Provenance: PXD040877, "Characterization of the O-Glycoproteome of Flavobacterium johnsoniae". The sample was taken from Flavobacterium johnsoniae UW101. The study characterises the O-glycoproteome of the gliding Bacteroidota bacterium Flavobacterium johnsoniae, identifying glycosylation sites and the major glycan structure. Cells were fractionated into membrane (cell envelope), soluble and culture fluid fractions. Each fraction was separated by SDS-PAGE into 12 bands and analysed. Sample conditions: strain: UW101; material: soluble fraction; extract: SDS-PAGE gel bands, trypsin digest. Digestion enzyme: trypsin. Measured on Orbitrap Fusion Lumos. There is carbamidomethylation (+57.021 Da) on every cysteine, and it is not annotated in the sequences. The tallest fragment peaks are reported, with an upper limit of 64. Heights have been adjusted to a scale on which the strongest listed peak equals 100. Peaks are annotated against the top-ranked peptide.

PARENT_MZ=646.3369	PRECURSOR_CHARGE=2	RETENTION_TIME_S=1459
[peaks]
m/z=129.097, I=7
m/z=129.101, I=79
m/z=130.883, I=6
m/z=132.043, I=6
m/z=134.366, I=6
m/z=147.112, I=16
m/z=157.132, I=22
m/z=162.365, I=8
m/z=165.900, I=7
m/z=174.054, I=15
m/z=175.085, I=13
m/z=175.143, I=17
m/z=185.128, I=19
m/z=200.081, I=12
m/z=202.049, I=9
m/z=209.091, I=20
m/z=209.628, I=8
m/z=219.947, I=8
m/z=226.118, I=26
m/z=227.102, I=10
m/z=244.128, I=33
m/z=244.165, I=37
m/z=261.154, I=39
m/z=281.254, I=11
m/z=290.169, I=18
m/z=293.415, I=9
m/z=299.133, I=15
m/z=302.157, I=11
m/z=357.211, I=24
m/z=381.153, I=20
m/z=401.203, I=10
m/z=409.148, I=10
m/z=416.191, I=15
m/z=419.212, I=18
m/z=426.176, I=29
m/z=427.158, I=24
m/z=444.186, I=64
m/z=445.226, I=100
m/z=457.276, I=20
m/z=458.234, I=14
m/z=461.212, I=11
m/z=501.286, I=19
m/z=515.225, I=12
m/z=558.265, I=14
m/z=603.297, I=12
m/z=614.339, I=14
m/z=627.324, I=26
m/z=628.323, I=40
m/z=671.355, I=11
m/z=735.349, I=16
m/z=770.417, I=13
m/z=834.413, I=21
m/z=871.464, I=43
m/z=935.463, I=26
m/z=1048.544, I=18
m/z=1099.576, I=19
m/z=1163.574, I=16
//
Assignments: 147.112 (y1) | 244.165 (y2) | 735.349 (y6) | 834.413 (y7) | 935.463 (y8) | 1048.544 (y9) | 1163.574 (y10) | 244.128 (b2) | 357.211 (b3) | 129.101 (y1-18) | 558.265 (y5-64) | 671.355 (y6-64) | 770.417 (y7-64) | 871.464 (y8-64) | 1099.576 (y10-64) | 226.118 (b2-18) | 227.102 (b2-17) | 614.339 (precursor-64(2+))
ID: KDITVIM[Oxidation]CAPK
Conf.: secure
Modified residues: oxidation on M7
Formula: C55H98N14O17S2
Explained intensity: 37%
Bonds covered: 7 of 10
From protein: Ketol-acid reductoisomerase (NADP(+)) (ilvC, A5FFY3)
Position in protein: 145-155
Taxon: Flavobacterium johnsoniae
Neutral mass: 1290.659 Da
Order not fixed by the main ion series: I6-A9